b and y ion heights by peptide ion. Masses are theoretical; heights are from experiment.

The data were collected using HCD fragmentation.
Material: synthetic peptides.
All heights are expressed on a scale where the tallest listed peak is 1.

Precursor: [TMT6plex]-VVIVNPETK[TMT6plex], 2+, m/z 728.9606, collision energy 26
329.2386/0.76 <b1>
376.2757/0.13 <y1>
428.3070/0.52 <b2>
477.3234/0.37 <y2>
541.3911/0.63 <b3>
606.3660/0.03 <y3>
640.4595/0.81 <b4>
703.4188/1.00 <y4>
754.5024/0.92 <b5>
817.4617/0.78 <y5>
916.5301/0.59 <y6>
980.5978/0.22 <b7>
1029.6141/0.47 <y7>
1081.6455/0.10 <b8>
1128.6826/0.67 <y8>

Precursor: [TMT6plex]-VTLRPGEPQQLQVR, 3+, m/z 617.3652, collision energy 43
175.1190/0.88 <y1>
274.1874/0.14 <y2>
329.2386/0.46 <b1>
350.2394/0.19 <b4^2+>
402.2459/0.13 <y3>
427.2765/0.07 <b6^2+>
430.2863/0.60 <b2>
434.7536/0.10 <y7^2+>
491.7978/0.72 <b7^2+>
515.3300/0.15 <y4>
540.3242/0.11 <b8^2+>
543.3704/0.28 <b3>
576.3120/0.05 <y10^2+>
604.3535/0.61 <b9^2+>
643.3886/0.26 <y5>
654.3625/0.45 <y11^2+>
668.3828/0.63 <b10^2+>
699.4715/0.04 <b4>
724.9248/0.16 <b11^2+>
761.4285/0.10 <y13^2+>
771.4471/0.21 <y6>
788.9540/0.12 <b12^2+>
838.4883/0.06 <b13^2+>
868.4999/1.00 <y7>
982.5883/0.05 <b7>
997.5425/0.05 <y8>
1054.5640/0.10 <y9>
1151.6167/0.62 <y10>
1207.6996/0.04 <b9>
1420.8019/0.03 <y12>

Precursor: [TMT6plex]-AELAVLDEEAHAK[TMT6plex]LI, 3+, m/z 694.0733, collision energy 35
301.2073/0.11 <b1>
405.7736/0.63 <y5^2+>
430.2499/0.21 <b2>
441.2921/0.18 <y6^2+>
543.3340/0.21 <b3>
570.3347/0.11 <y8^2+>
602.4438/0.59 <y3>
614.3711/0.81 <b4>
673.4810/0.95 <y4>
704.3695/0.24 <b11^2+>
713.4395/1.00 <b5>
739.8881/0.12 <b12^2+>
810.5399/0.47 <y5>
826.5236/0.26 <b6>
881.5770/0.12 <y6>
941.5505/0.42 <b7>
1010.6196/0.06 <y7>
1070.5931/0.17 <b8>
1199.6357/0.22 <b9>
1270.6729/0.21 <b10>

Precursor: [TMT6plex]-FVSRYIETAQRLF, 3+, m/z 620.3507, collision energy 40
166.0863/1.00 <y1>
279.1703/0.09 <y2>
360.2237/0.36 <b4^2+>
377.2386/0.32 <b1>
435.2714/0.07 <y3>
441.7554/0.05 <b5^2+>
476.3070/0.36 <b2>
498.2974/0.06 <b6^2+>
562.8187/0.35 <b7^2+>
563.3300/0.44 <y4>
613.3425/0.38 <b8^2+>
634.3671/0.25 <y5>
648.8611/0.31 <b9^2+>
692.3726/0.06 <y11^2+>
712.8904/0.42 <b10^2+>
735.4148/0.51 <y6>
741.9068/0.10 <y12^2+>
864.4574/0.48 <y7>
977.5414/0.20 <y8>
1140.6047/0.19 <y9>

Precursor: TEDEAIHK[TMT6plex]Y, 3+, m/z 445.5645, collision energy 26
182.0812/0.11 <y1>
231.0975/0.16 <b2>
338.7026/0.21 <y3^2+>
346.1245/0.02 <b3>
395.2447/0.08 <y4^2+>
430.7632/0.12 <y5^2+>
495.2845/0.11 <y6^2+>
539.3391/0.26 <y2>
552.7980/1.00 <y7^2+>
617.3193/0.40 <y8^2+>
676.3979/0.36 <y3>
789.4821/0.05 <y4>
860.5192/0.02 <y5>

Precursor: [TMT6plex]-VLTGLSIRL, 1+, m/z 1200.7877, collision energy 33
329.2386/0.34 <b1>
442.3227/0.42 <b2>
543.3704/0.57 <b3>
600.3918/0.88 <b4>
601.4032/0.24 <y5>
713.4759/0.81 <b5>
800.5079/1.00 <b6>
913.5920/0.44 <b7>
1069.6931/0.86 <b8>

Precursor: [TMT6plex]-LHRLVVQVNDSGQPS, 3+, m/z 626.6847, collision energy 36
106.0499/0.01 <y1>
203.1026/1.00 <y2>
343.2543/0.04 <b1>
424.7870/0.04 <b5^2+>
474.3212/0.06 <b6^2+>
480.3132/0.01 <b2>
538.3505/0.20 <b7^2+>
587.8847/0.10 <b8^2+>
636.4143/0.02 <b3>
644.9062/0.09 <b9^2+>
702.4197/0.29 <b10^2+>
745.9357/0.07 <b11^2+>
774.4464/0.13 <b12^2+>
838.4757/0.12 <b13^2+>
848.5668/0.02 <b5>
947.6352/0.02 <b6>
1075.6937/0.02 <b7>

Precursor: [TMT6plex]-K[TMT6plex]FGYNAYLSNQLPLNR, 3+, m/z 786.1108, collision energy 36
175.1190/0.48 <y1>
250.1530/0.02 <y4^2+>
289.1619/0.06 <y2>
294.2177/0.06 <b1^2+>
367.7519/0.04 <b2^2+>
396.2626/0.16 <b3^2+>
402.2459/0.04 <y3>
477.7943/0.17 <b4^2+>
499.2987/0.54 <y4>
534.8157/1.00 <b5^2+>
570.3343/0.82 <b6^2+>
587.4281/0.10 <b1>
612.3828/0.21 <y5>
651.8660/0.71 <b7^2+>
708.4080/0.34 <b8^2+>
740.4413/0.13 <y6>
751.9240/0.17 <b9^2+>
808.9455/0.14 <b10^2+>
854.4843/0.18 <y7>
872.9748/0.14 <b11^2+>
929.5168/0.08 <b12^2+>
941.5163/0.64 <y8>
954.5813/0.10 <b4>
1054.6003/0.38 <y9>
1068.6243/0.16 <b5>
1091.6067/0.11 <b15^2+>
1139.6614/0.12 <b6>
1217.6637/0.23 <y10>
1288.7008/0.13 <y11>
1302.7247/0.07 <b7>
1402.7438/0.07 <y12>

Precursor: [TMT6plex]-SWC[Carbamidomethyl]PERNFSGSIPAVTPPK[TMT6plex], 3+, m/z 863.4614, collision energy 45
237.1679/0.05 <y2^2+>
285.6943/0.06 <y3^2+>
317.2022/0.31 <b1>
376.2757/0.96 <y1>
473.3285/1.00 <y2>
503.2816/0.14 <b2>
523.2580/0.03 <b6^2+>
570.3813/0.64 <y3>
580.2794/0.03 <b7^2+>
663.3122/0.37 <b3>
671.4290/0.12 <y4>
697.3297/0.04 <b9^2+>
725.8404/0.08 <b10^2+>
760.3650/0.10 <b4>
769.3564/0.19 <b11^2+>
825.8984/0.04 <b12^2+>
874.4248/0.04 <b13^2+>
889.4075/0.12 <b5>
909.9434/0.03 <b14^2+>
938.5872/0.02 <y7>
1306.6200/0.02 <b8>
1450.6735/0.02 <b10>
1537.7056/0.02 <b11>